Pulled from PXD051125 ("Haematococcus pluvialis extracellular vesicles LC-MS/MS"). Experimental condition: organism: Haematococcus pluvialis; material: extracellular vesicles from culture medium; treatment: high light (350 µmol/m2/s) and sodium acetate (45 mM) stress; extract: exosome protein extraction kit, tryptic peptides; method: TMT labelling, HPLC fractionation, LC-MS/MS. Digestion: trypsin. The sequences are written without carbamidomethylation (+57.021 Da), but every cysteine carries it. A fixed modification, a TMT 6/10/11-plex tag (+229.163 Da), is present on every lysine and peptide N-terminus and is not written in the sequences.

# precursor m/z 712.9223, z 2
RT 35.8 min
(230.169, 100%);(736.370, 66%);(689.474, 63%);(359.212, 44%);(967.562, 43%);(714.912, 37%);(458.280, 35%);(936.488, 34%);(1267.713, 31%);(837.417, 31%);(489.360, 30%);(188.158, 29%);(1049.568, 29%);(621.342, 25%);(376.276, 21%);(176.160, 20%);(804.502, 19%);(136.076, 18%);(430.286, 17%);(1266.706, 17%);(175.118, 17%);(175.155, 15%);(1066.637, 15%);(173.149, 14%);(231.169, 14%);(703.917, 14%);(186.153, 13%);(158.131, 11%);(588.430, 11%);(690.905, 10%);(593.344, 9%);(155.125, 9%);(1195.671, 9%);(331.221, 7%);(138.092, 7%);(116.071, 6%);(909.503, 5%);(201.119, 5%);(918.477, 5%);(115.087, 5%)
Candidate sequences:
- EVYDTVIK, probability 0.99
Modifications: only the fixed ones | Formula: C60[13C]8H111N11[15N]2O19 | Monoisotopic mass: 1423.8328 Da | Precursor mass error: -1.9 ppm | Intensity explained: 70% | Protein match: Putative NADH:ubiquinone oxidoreductase 39 kDa subunit (HaLaN_01869, A0A699YAN0) | Residues: 283-290 | Observed mass: 1423.830 Da | Residues the ladder does not order: none
Peak identities: 230.169 is intact tag; 736.370 is b4; 689.474 is y4; 359.212 is b1; 967.562 is y6; 458.280 is b2; 936.488 is b6; 837.417 is b5; 489.360 is y2; 1049.568 is b7; 621.342 is b3; 376.276 is y1; 804.502 is y5; 136.076 is immonium Y; 430.286 is a2; 1066.637 is y7; 703.917 is precursor-H2O^2; 588.430 is y3; 593.344 is a3; 331.221 is a1; 918.477 is b6-H2O